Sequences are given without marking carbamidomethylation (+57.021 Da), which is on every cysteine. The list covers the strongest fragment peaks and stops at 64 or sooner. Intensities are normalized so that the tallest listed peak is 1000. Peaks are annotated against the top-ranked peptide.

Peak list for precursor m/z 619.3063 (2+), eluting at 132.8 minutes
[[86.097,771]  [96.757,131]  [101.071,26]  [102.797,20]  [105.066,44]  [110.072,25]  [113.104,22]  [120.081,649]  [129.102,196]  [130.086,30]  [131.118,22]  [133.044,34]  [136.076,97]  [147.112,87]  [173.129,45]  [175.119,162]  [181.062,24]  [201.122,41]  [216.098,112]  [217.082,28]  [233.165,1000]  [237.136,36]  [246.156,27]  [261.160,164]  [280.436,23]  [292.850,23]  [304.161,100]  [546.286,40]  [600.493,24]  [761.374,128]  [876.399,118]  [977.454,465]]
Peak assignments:
86.097 L/I immonium
120.081 F immonium
175.119 y1
216.098 int(NT)
217.082 int(TD)
233.165 a2
261.160 b2
304.161 y2
546.286 y4
761.374 y6
876.399 y7
977.454 y8
ID: FITDNTIEER
Estimated confidence: high, 99%
Modified residues: none; Calculated mass: 1236.5986 Da; Share of listed intensity explained: 79%

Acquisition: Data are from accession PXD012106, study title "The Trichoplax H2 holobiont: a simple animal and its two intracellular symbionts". Organism(s): Trichoplax sp. H2. Experimental condition: material: whole animals. Enzymatic digestion was performed using trypsin. Which instrument and fragmentation? Q Exactive and HCD.